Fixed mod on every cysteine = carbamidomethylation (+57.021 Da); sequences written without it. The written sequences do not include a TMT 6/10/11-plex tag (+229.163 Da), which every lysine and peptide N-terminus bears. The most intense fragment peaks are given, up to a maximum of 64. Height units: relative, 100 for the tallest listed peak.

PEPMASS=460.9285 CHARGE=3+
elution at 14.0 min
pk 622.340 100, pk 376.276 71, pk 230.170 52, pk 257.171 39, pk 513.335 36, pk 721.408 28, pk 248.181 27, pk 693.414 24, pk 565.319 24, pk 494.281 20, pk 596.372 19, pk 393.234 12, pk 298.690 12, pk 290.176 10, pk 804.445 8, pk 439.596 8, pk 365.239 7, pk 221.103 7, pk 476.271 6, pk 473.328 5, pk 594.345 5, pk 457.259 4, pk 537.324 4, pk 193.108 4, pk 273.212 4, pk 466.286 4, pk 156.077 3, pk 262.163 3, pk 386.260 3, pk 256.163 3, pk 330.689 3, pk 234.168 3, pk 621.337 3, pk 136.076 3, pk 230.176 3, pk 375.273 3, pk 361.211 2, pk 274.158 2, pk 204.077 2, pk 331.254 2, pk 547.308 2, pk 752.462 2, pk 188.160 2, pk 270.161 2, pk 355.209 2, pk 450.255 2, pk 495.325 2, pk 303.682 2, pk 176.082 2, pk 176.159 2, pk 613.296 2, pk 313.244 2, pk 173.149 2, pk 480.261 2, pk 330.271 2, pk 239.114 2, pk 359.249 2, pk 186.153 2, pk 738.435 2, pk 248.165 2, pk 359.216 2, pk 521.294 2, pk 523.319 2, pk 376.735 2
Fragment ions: 376.276 y(1) +K | 513.335 y(2) +H | 257.171 y(2) 2+ | 330.689 y(3) 2+ +M(+15.99) | 393.234 b(1) +Y | 494.281 b(2) +T | 565.319 b(3) +A | 622.340 b(4) +G | 721.408 b(5) +V | 359.249 y(1)-NH3 | 495.325 y(2)-H2O | 596.372 y(3)-CH4SO | 298.690 y(3)-CH4SO 2+ | 752.462 y(5)-CH4SO | 476.271 b(2)-H2O | 547.308 b(3)-H2O | 804.445 b(6)-CH4SO | 365.239 a(1) | 466.286 a(2) | 537.324 a(3) | 594.345 a(4) | 693.414 a(5) | 439.596 prec-CH4SO 3+ | 136.076 immonium Y | 230.170 tag ion
Candidate: YTAGVM(+15.99)HK
Match probability: 0.99
Precursor error: -0.0 ppm
Intensity explained: 79%
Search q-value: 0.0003

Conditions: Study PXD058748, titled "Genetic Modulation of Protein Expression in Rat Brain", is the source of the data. The sample comes from Rattus norvegicus. Recorded for this sample: material: whole brain. Digestion was done with trypsin. Instrument used: Orbitrap Fusion. Fragmentation used: HCD.